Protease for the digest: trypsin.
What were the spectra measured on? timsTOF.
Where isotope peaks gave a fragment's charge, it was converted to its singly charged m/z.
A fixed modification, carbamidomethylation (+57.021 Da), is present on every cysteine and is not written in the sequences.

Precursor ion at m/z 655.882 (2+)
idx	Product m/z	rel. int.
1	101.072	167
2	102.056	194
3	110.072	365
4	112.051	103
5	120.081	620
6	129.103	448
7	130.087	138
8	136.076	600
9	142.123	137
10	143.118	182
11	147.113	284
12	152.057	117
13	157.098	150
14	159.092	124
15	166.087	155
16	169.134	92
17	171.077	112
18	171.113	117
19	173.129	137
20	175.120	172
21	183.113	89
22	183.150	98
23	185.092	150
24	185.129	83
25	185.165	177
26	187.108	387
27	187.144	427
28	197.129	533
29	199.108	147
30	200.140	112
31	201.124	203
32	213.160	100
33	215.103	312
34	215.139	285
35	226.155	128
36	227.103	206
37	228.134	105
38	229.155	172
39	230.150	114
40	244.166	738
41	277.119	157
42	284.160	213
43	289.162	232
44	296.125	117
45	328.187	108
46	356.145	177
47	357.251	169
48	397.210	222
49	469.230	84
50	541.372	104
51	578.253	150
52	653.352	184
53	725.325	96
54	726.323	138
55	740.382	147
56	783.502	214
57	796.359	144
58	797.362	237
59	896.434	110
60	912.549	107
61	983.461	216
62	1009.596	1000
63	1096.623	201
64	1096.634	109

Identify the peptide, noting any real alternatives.
LTSPEEIALLPK (prob. 99%)

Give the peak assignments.
E immonium (102.056), y1-H2O (129.103), y1-NH3 (130.087), y1 (147.113), a2 (187.144), b2-H2O (197.129), b2 (215.139), y2-H2O (226.155), y2 (244.166), b3-H2O (284.160), int. PEE (356.145), y3 (357.251), int. PEEI (469.230), y5 (541.372), int. PEEIAL (653.352), y7 (783.502), y8 (912.549), y9 (1009.596), y10 (1096.623)

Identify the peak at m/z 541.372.
m/z 541.372: y5, the last 5 residues (ALLPK), charge 1+.

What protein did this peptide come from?
5-formyltetrahydrofolate cyclo-ligase (Mthfsl, L7N466), residues 95 to 106.

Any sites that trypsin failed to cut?
There are none.